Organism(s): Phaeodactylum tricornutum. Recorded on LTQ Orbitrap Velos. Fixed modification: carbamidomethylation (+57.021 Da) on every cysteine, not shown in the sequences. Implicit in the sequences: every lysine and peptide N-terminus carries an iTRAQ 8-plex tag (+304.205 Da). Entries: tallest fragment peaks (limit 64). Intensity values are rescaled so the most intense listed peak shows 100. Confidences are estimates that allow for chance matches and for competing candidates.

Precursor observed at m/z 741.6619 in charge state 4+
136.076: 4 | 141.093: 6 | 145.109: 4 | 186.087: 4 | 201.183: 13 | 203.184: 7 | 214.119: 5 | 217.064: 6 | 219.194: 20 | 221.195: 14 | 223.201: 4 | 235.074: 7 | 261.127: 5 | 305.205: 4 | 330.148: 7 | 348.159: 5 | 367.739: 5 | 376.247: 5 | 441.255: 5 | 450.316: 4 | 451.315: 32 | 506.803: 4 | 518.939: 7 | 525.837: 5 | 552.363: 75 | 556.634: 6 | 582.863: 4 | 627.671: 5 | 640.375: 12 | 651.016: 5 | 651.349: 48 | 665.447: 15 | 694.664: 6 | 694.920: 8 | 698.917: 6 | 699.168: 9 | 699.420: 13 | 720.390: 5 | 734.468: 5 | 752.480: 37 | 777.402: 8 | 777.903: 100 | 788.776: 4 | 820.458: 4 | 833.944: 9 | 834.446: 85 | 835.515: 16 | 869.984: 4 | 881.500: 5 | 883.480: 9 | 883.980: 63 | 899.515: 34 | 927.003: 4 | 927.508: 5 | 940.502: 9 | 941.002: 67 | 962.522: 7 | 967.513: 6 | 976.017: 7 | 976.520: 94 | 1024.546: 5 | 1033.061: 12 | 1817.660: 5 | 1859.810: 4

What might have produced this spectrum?
ALKENDCDLVNAIM(ox)SLTK
Posterior probability: 0.99
Other candidates: nothing close

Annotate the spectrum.
186.09 (int(NA)), 214.12 (int(VN)), 217.06 (int(M(ox)S-H2O)), 235.07 (int(M(ox)S)), 261.13 (int(IM(ox))), 330.15 (int(IM(ox)S-H2O)), 348.16 (int(IM(ox)S)), 367.74 (y4-H2O²⁺), 376.25 (b1), 441.26 (y5-H2O²⁺), 451.32 (y1), 506.80 (y6²⁺), 525.84 (b4²⁺), 552.36 (y2), 582.86 (b5²⁺), 640.38 (b6²⁺), 665.45 (y3), 720.39 (b7²⁺), 734.47 (y4-H2O), 752.48 (y4), 777.90 (b8²⁺), 833.94 (y12-H2O²⁺), 834.45 (b9²⁺), 835.52 (y5-CH4SO), 881.50 (y5-H2O), 883.98 (b10²⁺), 899.52 (y5), 941.00 (b11²⁺), 967.51 (b12-H2O²⁺), 976.52 (b12²⁺), 1024.55 (b13-NH3²⁺), 1033.06 (b13²⁺)

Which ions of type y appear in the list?
y1, y2, y3, y4, y5 and y6.

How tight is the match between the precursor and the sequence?
The theoretical m/z is 741.6632, which gives an error of -1.7 ppm.

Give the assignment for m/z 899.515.
The peak at m/z 899.515 is y5: the last 5 residues (MSLTK), charge 1+.

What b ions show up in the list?
b1, b4, b5, b6, b7, b8, b9, b10, b11, b12 and b13.